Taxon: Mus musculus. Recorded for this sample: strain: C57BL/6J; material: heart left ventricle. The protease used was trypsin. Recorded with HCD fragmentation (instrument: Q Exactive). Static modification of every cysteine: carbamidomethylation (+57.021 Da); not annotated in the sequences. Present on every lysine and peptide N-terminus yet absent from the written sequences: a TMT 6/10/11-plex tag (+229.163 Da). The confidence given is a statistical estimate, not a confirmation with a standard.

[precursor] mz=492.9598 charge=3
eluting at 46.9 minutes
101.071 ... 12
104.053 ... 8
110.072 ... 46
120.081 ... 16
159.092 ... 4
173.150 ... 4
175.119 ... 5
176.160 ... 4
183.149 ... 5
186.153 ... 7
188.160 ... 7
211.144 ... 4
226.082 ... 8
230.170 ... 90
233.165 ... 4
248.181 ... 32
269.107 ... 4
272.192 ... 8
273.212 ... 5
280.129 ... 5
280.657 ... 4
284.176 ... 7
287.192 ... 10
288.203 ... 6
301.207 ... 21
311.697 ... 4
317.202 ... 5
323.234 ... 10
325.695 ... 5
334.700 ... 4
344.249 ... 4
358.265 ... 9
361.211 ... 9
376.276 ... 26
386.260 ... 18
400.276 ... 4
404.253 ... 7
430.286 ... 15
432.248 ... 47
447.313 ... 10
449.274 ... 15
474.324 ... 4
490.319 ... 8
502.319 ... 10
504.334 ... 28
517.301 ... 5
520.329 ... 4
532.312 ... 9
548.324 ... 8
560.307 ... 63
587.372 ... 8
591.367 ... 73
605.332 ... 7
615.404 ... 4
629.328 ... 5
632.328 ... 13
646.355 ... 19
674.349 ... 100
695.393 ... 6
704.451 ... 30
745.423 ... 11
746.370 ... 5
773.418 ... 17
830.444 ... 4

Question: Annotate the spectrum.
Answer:
101.071: Q immonium
104.053: M immonium
230.170: cleaved tag
273.212: a(1)
301.207: b(1)
404.253: a(2)
430.286: y(2)-NH3
432.248: b(2)
447.313: y(2)
502.319: int SGK
504.334: y(3)
532.312: a(3)
560.307: b(3)
591.367: y(4)
615.404: int LSGK
646.355: a(4)
674.349: b(4)
704.451: y(5)
745.423: a(5)
773.418: b(5)

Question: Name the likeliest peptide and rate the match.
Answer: AMQNVLSGKA
Match probability: 99%
Close rivals: nothing close

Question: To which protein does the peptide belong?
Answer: NADH dehydrogenase [ubiquinone] 1 alpha subcomplex subunit 2 (Ndufa2, Q9CQ75), residues 90 to 99.

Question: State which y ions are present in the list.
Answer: y2, y3, y4 and y5.

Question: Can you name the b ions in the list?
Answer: b1, b2, b3, b4 and b5.